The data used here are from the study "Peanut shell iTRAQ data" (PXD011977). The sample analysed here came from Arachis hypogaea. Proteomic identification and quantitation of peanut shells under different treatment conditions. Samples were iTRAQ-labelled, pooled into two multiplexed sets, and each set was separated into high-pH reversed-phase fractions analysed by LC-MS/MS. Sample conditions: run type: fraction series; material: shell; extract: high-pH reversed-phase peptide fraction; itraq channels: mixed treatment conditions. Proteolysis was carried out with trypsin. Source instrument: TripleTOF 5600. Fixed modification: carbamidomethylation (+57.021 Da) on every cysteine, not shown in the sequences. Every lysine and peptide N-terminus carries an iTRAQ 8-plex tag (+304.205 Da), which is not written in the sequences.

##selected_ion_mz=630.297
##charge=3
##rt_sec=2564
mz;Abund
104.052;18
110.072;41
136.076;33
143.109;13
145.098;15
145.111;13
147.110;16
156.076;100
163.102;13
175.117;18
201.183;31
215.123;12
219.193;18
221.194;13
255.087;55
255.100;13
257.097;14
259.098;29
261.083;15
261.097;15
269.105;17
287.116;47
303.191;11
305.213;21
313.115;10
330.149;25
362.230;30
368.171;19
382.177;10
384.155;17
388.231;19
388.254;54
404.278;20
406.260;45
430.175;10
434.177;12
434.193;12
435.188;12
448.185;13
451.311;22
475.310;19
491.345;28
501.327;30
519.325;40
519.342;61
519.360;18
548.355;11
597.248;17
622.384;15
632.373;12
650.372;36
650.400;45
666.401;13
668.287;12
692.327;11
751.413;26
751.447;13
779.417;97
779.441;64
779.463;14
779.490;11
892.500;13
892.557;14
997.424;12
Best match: TLMEIAGSNAYFMH (99%)
PTMs: only the fixed ones; Chemical formula: C77[13C]7H129N20[15N]O24S2; Theoretical neutral mass: 1887.9166 Da; Backbone bonds with an ion: 11 of 13; Protein match: ornithine carbamoyltransferase (Ahy_B06g086135, A0A444YWV9); Organism: Arachis hypogaea; Order taken from the database: A6-G7, S8-N9
Peak assignments: 104.052 (immonium M), 110.072 (immonium H), 136.076 (immonium Y), 156.076 (y1), 269.105 (y2-H2O), 287.116 (y2), 305.213 (tag ion), 382.177 (internal AYF), 406.260 (b1), 434.193 (y3), 435.188 (y7++), 491.345 (a2), 501.327 (b2-H2O), 519.342 (b2), 597.248 (y4), 622.384 (a3), 632.373 (b3-H2O), 650.372 (b3), 668.287 (y5), 779.417 (b4), 892.500 (b5), 997.424 (y9)